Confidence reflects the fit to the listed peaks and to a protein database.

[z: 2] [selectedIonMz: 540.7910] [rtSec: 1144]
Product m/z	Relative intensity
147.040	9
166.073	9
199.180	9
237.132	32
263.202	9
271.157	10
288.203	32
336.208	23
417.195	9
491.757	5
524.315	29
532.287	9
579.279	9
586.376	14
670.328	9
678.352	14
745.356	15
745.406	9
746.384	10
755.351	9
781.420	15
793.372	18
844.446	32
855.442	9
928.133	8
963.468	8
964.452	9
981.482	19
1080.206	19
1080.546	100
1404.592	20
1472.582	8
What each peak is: 288.203 -> y(2) +LR; 844.446 -> y(7); 237.132 -> b(2) +VH; 336.208 -> b(3) +V; 579.279 -> b(5) +NE; 678.352 -> b(6) +V; 793.372 -> b(7) +D; 532.287 -> precursor-NH3²⁺
Assignment: VHVNEVDLR
ID confidence: highly likely, 95%
PTMs: none
Chemical formula: C46H77N15O15
Matched intensity: 31%
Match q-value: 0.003
Order taken from the database: V1-H2, N4-E5, L8-R9

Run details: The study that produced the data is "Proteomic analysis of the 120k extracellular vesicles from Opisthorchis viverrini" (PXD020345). Sample from Opisthorchis viverrini. Sample details: material: 120k extracellular vesicles from adult worm excretory/secretory products; medium: RPMI 1640 with 1% glucose; extract: surface peptides (trypsin shaving). Enzyme: trypsin. What were the spectra measured on? TripleTOF 6600.